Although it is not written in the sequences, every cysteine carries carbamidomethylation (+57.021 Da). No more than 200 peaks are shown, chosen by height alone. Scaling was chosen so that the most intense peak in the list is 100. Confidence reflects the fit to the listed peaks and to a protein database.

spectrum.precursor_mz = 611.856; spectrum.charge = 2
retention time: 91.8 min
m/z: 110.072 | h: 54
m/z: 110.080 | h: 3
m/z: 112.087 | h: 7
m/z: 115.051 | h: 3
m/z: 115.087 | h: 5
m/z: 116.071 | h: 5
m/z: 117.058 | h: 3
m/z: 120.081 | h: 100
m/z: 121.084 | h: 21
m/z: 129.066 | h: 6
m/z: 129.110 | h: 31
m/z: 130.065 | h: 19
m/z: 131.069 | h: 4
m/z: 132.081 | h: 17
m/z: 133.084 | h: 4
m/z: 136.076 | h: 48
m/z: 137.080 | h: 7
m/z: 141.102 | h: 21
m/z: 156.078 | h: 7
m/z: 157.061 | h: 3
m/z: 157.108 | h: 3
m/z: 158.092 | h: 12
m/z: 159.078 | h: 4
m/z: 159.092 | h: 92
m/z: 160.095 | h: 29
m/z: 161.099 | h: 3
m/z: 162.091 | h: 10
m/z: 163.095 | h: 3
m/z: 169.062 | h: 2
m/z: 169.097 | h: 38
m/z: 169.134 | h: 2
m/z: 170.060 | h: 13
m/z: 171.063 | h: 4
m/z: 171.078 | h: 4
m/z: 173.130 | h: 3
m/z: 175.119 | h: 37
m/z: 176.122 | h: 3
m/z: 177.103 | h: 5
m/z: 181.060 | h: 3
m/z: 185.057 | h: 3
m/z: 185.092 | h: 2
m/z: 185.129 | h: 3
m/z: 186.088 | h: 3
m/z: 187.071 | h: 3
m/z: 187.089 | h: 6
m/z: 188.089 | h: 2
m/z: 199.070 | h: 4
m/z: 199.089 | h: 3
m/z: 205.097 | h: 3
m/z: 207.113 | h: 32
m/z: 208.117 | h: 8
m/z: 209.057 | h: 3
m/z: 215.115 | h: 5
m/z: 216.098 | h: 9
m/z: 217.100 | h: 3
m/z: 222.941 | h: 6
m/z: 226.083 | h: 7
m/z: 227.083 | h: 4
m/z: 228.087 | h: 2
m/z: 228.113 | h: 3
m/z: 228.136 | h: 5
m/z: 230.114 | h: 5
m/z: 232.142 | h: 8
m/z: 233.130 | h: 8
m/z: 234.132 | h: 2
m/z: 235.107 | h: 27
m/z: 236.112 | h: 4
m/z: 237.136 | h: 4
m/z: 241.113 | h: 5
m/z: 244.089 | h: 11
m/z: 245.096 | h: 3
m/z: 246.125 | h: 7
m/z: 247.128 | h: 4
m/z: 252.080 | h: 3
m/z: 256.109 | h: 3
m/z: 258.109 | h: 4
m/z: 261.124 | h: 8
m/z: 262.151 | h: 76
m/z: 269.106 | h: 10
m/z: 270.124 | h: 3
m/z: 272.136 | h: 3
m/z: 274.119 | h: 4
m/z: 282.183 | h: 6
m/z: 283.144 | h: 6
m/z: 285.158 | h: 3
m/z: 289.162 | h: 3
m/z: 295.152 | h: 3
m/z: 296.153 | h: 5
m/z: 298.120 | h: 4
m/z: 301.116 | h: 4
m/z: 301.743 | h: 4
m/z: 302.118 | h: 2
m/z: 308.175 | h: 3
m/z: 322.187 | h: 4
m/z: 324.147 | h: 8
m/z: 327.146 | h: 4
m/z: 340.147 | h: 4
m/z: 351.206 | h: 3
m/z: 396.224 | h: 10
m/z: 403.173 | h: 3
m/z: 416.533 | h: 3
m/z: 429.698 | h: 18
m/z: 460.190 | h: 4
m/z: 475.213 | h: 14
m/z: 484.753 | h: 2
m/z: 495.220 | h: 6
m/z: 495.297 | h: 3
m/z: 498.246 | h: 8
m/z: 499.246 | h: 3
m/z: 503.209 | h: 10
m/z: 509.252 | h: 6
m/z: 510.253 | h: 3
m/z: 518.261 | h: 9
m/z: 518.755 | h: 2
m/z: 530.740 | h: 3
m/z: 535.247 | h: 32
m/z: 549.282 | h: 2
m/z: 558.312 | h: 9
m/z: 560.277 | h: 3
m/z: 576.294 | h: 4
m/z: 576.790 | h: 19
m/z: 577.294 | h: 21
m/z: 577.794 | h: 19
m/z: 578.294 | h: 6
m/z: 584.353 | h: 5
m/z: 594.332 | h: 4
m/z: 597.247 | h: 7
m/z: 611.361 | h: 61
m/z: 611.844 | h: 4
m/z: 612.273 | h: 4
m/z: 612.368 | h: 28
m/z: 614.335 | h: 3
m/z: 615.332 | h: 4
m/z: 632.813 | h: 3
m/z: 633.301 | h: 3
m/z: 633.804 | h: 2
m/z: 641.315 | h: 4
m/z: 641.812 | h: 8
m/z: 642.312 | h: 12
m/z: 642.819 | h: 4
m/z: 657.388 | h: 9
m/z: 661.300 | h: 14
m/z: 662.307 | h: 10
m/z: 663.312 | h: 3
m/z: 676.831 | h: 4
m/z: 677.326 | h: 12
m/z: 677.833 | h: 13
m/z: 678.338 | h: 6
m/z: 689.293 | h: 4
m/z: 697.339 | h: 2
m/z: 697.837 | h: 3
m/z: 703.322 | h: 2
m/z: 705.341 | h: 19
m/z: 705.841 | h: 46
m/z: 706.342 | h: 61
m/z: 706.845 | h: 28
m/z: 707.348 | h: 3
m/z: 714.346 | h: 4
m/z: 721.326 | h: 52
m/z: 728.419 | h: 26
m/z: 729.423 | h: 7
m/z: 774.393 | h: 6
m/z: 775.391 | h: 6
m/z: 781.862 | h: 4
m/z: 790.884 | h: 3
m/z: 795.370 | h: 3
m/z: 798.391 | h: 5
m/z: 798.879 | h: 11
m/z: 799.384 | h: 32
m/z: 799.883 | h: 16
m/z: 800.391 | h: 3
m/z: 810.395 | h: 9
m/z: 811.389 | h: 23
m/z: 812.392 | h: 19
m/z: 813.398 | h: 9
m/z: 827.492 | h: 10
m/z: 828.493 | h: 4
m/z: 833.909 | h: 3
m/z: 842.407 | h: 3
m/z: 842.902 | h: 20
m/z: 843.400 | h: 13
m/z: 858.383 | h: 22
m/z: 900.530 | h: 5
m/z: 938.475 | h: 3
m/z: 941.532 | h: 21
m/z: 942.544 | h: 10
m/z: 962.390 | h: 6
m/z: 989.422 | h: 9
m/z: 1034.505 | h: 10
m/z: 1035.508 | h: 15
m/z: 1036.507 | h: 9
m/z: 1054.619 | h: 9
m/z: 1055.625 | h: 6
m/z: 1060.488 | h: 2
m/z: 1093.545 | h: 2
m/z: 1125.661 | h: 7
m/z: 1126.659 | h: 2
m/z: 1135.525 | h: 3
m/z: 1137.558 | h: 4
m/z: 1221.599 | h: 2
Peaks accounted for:
175.12 → y(1)
322.19 → y(2)
558.31 → y(4)
657.39 → y(5)
728.42 → y(6)
827.49 → y(7)
941.53 → y(8)
1054.62 → y(9)
1125.66 → y(10)
169.10 → b(2)
282.18 → b(3)
396.22 → b(4)
495.30 → b(5)
157.11 → y(1)-18
158.09 → y(1)-17
141.10 → a(2)
285.16 → int NVA
308.18 → int AVH
110.07 → immonium H
112.09 → immonium R-17
120.08 → immonium F
121.08 → immonium F iso1
176.12 → y(1) iso1
729.42 → y(6) iso1
828.49 → y(7) iso1
1055.63 → y(9) iso1
1126.66 → y(10) iso1
Potential peptides:
1. PAINVAVHVFR, 99%
Backbone bonds with an ion: 9 of 10 | Taxon: Homo sapiens | Measured neutral mass: 1221.697 Da | Stretches of unproven order: H8-V9

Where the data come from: The sample is from Homo sapiens. Recorded for this sample: material: brain tissue, entorhinal cortex; clinical group: Alzheimer's disease (Braak stage III-IV); extract: NAS-d3 chemical acetylation, unenriched peptides (global proteome and acetylome). enzyme=trypsin. The mass spectrometer used was Q Exactive HF, with HCD as the fragmentation method.